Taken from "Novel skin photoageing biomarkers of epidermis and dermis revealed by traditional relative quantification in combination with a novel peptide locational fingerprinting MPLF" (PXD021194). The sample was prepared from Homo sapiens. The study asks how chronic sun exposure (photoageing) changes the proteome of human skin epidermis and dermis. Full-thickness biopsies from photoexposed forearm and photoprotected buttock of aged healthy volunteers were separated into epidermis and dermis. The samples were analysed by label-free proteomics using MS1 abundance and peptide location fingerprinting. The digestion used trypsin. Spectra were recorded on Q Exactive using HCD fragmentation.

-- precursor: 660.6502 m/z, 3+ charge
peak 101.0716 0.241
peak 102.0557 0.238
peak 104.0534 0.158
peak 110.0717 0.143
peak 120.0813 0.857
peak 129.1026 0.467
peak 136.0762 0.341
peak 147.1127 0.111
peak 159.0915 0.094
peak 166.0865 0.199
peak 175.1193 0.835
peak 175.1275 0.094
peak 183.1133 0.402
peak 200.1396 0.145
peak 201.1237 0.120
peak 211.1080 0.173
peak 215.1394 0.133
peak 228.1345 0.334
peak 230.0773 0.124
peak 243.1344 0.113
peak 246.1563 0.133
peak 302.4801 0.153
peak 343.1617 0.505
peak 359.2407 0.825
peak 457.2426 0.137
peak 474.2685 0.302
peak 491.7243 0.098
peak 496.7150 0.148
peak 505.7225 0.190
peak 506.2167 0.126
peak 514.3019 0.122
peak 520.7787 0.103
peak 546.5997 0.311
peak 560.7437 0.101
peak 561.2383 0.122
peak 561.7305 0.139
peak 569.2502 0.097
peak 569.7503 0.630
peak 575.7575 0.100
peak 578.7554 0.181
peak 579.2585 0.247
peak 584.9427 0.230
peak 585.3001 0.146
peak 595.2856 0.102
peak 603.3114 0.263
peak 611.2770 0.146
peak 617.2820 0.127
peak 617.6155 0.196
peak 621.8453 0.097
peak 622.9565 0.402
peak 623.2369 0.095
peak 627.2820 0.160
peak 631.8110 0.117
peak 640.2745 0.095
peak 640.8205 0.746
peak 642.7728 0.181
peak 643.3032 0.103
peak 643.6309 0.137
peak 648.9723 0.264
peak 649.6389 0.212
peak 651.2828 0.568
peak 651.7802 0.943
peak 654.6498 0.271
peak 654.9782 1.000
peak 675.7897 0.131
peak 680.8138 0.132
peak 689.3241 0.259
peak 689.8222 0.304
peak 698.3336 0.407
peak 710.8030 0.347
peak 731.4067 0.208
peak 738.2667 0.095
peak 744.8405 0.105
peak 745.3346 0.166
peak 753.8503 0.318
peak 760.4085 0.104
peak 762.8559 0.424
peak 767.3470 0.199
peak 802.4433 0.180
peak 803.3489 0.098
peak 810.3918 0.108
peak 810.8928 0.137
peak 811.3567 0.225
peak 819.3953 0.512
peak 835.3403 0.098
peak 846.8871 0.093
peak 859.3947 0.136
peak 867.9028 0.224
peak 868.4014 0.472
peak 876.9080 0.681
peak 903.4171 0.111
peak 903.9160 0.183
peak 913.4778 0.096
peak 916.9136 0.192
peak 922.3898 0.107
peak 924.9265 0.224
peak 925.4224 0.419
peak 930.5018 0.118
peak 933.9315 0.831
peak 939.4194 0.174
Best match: LNDLEDALQQAKEDLAR and a calcium ion in place of two protons (+37.947 Da), position not fixed by the fragments
ID confidence: fairly confident, 90%
Other contenders: none
Protein: Keratin, type II cytoskeletal 1 (KRT1, P04264); Location: 444-460
Identified fragments: 101.07 -> immonium Q, 102.06 -> immonium E, 175.12 -> y1, 200.14 -> a2, 211.11 -> b2-NH3, 228.13 -> b2, 230.08 -> internal ND, 246.16 -> y2, 343.16 -> b3, 359.24 -> y3, 457.24 -> y4-NH3, 474.27 -> y4, 520.78 -> y9-H2O++, 546.60 -> y14+++, 584.94 -> y15+++, 585.30 -> y5-H2O, 603.31 -> y5, 621.85 -> y11++, 622.96 -> y16+++, 623.24 -> b5, 654.65 -> prec-H2O+++, 654.98 -> prec-NH3+++, 680.81 -> b12-NH3++, 689.32 -> b12++, 689.82 -> b12++ isotope, 731.41 -> y6, 738.27 -> b6, 744.84 -> b13-H2O++, 745.33 -> b13-NH3++, 753.85 -> b13++, 762.86 -> y13++, 802.44 -> y7, 810.39 -> y14-H2O++, 810.89 -> y14-H2O++ isotope, 811.36 -> b14++, 819.40 -> y14++, 867.90 -> b15++, 868.40 -> y15-NH3++, 876.91 -> y15++, 903.42 -> b16++, 903.92 -> b16++ isotope, 913.48 -> y8-NH3, 922.39 -> b8, 924.93 -> y16-H2O++, 925.42 -> y16-NH3++, 930.50 -> y8, 933.93 -> y16++